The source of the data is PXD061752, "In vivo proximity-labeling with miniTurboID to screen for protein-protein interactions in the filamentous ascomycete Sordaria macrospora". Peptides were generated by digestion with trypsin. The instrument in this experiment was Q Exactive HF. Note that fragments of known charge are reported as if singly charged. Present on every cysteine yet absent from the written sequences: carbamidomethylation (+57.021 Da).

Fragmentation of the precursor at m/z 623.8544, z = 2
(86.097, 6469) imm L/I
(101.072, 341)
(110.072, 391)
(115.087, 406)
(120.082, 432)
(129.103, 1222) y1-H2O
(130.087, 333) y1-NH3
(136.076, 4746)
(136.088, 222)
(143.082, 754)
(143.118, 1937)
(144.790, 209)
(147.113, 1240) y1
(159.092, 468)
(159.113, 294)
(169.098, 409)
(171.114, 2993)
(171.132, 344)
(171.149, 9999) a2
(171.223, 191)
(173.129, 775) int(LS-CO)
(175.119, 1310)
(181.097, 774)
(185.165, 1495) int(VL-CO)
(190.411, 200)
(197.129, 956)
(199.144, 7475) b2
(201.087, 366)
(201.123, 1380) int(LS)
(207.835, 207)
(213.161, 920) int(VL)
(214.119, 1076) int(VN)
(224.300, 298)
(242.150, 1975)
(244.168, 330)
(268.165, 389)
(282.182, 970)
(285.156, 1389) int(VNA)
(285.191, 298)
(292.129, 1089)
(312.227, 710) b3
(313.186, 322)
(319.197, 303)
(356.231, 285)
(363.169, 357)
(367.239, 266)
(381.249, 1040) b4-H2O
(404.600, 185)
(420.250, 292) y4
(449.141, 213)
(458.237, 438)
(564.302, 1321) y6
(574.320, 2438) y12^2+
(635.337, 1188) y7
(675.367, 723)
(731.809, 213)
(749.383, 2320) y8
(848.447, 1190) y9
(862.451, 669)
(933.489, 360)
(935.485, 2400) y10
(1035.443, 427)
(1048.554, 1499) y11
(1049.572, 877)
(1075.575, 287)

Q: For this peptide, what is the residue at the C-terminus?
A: Residue: lysine (K).

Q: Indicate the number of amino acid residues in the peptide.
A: Its length is 13 residues.

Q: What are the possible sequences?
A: VVLSVNAGSSSVK [99%]

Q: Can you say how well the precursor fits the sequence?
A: Theory gives m/z 623.8537; the error is then +1.1 ppm.

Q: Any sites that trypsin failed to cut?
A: None present.